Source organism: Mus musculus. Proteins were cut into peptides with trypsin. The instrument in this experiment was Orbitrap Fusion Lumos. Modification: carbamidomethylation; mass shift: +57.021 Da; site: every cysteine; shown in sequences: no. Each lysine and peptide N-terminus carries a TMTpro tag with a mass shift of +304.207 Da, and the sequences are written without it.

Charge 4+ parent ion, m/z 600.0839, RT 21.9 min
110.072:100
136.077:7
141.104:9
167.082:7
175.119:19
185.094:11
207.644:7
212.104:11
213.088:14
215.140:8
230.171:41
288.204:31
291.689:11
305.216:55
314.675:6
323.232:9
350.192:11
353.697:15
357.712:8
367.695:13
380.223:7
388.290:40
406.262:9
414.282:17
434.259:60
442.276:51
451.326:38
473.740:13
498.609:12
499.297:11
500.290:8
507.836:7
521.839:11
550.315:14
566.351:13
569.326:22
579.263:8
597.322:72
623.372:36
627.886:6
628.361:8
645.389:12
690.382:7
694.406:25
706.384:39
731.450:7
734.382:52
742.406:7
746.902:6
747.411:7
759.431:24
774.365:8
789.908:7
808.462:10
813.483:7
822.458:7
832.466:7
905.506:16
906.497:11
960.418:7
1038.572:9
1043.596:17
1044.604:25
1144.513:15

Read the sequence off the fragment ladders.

For the precursor at m/z 600.0839 in charge state 4+, the neutral mass is 2396.306 Da.

From the C-terminus, the y series, with water plus one proton (19.018) as its origin:
y1 451.326: +432.308 = K(+304.21)
y2 566.351: +115.025 = D
y3 623.372: +57.021 = G
y4 694.406: +71.034 = A
y5 808.462: +114.056 = N
y6 905.506: +97.044 = P
Gap between the last y ion and the whole peptide (MH+): 1491.81 = an unresolved gap

In the b series, reading runs from the N-terminus and begins at a proton (1.007):
b1 434.259: +433.252 = E with the terminal +304.21
b2 597.322: +163.063 = Y
b3 734.382: +137.060 = H

b 734.382 plus y 905.506 differs from the neutral mass plus two protons by 758.43 = an unresolved gap

What the steps support is EYH<758.43>PNAGDK; they leave the rest open.

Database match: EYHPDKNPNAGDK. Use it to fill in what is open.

758.43 = PDK[TMTpro]N (calculated 758.425)
Whole peptide: calculated 2396.291 Da, measured 2396.306.

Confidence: 99%
Matched peaks: 451.326: y1 | 566.351: y2 | 623.372: y3 | 694.406: y4 | 808.462: y5 | 905.506: y6 | 832.466: y10^2+ | 434.259: b1 | 597.322: b2 | 734.382: b3 | 367.695: b3^2+ | 473.740: b5^2+ | 746.902: b7^2+ | 406.262: a1 | 569.326: a2 | 706.384: a3 | 185.094: internal PD-CO | 212.104: internal NP | 213.088: internal PD | 645.389: internal PDK | 759.431: internal PDKN | 110.072: immonium H | 136.077: immonium Y | 305.216: whole tag | 747.411: b7^2+ iso1